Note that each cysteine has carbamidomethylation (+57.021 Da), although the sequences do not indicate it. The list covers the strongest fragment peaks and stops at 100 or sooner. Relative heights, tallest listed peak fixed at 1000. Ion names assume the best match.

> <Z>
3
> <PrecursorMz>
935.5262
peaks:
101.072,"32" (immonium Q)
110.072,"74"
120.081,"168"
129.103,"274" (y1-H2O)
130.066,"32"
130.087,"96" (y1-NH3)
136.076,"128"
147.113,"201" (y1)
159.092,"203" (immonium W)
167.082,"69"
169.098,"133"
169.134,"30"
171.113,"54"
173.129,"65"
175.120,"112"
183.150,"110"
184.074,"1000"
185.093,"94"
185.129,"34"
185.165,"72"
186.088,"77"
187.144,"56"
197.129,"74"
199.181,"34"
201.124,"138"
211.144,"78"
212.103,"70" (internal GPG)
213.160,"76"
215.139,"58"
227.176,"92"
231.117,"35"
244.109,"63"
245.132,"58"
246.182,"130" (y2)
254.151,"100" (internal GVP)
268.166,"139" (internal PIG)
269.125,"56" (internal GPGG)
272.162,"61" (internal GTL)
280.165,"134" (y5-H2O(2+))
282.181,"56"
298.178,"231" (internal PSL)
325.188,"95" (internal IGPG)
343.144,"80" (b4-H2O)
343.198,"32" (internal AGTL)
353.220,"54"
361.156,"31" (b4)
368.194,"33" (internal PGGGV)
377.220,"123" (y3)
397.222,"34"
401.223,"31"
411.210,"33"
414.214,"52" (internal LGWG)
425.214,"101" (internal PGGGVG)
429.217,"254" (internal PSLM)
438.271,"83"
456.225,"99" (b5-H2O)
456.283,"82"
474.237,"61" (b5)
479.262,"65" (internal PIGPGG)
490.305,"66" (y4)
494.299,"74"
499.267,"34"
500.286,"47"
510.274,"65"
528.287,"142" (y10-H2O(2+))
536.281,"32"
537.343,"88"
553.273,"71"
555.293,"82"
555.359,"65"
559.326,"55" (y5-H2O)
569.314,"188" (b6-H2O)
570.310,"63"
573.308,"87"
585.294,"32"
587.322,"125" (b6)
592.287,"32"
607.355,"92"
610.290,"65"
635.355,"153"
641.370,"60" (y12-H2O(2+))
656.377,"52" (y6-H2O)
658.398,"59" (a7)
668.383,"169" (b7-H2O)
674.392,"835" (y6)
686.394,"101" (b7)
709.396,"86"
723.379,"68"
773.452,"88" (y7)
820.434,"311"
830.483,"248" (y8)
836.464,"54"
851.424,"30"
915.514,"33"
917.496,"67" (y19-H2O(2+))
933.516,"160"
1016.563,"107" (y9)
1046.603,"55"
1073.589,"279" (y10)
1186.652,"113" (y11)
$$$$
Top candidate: MAGTLLVPIGPGGGVGQILGWGVPSLMVK
Certainty: 99%
PTMs: none; Elemental formula: C129H214N32O33S2; Precursor error: +2.7 ppm; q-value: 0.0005; Protein match: NAD(P)H dehydrogenase 3 (nde-3, Q7S1W8); Order not fixed by the main ion series: M1-T4, P8-I18, P24-S25

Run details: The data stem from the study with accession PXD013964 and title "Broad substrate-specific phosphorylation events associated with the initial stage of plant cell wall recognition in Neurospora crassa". Organism of origin: Neurospora crassa. Sample details: strain: FGSC 2489; genotype: wild type; medium: Vogel's salts, pre-grown on 2% sucrose; treatment: D-xylose; dose: 2 mM; time: 2 minute. Enzyme: trypsin. Spectra were acquired on Q Exactive.